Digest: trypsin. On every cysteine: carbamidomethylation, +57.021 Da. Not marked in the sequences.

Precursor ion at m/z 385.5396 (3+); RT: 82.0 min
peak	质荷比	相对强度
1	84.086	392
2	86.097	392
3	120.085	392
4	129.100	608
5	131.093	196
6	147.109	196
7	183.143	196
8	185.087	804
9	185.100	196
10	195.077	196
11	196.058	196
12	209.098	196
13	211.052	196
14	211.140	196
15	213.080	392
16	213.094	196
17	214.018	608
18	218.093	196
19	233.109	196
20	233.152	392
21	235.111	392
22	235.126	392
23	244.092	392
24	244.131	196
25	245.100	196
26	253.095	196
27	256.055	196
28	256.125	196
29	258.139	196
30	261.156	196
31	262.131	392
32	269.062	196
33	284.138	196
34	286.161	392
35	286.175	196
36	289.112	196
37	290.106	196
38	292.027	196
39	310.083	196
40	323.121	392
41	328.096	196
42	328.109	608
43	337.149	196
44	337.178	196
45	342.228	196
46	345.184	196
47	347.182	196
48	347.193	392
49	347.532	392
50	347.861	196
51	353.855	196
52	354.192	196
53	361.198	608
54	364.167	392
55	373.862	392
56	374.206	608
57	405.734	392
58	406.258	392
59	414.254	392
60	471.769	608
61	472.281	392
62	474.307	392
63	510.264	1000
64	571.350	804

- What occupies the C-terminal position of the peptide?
  K, lysine.

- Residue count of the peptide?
  The peptide is 10 residues long.

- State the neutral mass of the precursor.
  1153.597 Da, found by subtracting 1.00728 from the m/z and multiplying the difference by 3.

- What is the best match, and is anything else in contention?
  DPDQKPIVDK
Assignment confidence: 99%

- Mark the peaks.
  86.097 immonium L/I; 129.100 y1-H2O; 147.109 y1; 185.087 a2; 195.077 b2-H2O; 213.094 b2; 244.131 y2-H2O; 262.131 y2; 286.175 y5(2+); 328.109 b3; 347.193 y9(3+); 347.532 y9(3+) M+1; 347.861 y9(3+) M+2; 361.198 y3; 405.734 y7-NH3(2+); 414.254 y7(2+); 471.769 y8(2+); 474.307 y4; 571.350 y5